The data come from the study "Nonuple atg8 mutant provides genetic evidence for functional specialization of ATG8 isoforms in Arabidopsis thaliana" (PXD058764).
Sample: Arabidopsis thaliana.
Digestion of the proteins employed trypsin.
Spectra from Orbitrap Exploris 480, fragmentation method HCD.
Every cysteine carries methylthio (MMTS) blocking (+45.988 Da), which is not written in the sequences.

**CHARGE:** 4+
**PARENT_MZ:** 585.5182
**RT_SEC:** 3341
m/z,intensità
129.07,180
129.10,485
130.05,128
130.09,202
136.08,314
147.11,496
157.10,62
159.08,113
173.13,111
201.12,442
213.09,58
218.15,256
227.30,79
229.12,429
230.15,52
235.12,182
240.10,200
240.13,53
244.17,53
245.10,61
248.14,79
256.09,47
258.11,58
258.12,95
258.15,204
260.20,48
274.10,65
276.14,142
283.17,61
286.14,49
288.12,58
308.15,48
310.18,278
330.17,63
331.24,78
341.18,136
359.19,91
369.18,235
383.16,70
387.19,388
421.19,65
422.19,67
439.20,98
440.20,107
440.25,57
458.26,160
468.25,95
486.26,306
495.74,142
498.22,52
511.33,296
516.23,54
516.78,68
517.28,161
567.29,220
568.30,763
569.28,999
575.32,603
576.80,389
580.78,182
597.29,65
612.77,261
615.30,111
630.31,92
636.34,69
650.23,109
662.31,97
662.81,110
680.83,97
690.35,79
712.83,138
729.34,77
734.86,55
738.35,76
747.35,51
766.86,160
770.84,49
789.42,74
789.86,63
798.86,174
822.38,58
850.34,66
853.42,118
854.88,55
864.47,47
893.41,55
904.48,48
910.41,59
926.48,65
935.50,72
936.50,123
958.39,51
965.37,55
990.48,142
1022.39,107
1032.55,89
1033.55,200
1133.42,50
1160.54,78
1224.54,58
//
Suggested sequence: VETGVEQGDTVSM(+15.99)HYDPM(+15.99)IAK
ID confidence: 0.99
Modifications: oxidation on M13 and oxidation on M18; Formula: C98H155N25O37S2; Monoisotopic mass: 2338.0457 Da; Precursor mass error: -0.9 ppm; Matched intensity: 52%; Backbone bonds with an ion: 16 of 20; Observed mass: 2338.044 Da
Fragment annotation:
147.11	y1
218.15	y2
331.24	y3
575.32	y5
690.35	y6
853.42	y7
990.48	y8
495.74	y8 2+
1224.54	y10
612.77	y10 2+
662.31	y11 2+
712.83	y12 2+
798.86	y14 2+
229.12	b2
330.17	b3
387.19	b4
486.26	b5
615.30	b6
129.10	y1-H2O
130.09	y1-NH3
511.33	y5-CH4SO
789.42	y7-CH4SO
926.48	y8-CH4SO
1160.54	y10-CH4SO
580.78	y10-CH4SO 2+
630.31	y11-CH4SO 2+
680.83	y12-CH4SO 2+
766.86	y14-CH4SO 2+
789.86	y14-H2O 2+
369.18	b4-H2O
468.25	b5-H2O
597.29	b6-H2O
201.12	a2
359.19	a4
458.26	a5
240.13	internal TGV-H2O
256.09	internal GDT-H2O
258.15	internal TGV
274.10	internal GDT
286.14	internal GVE
288.12	internal ETG
136.08	immonium Y
662.81	y11 2+ 13C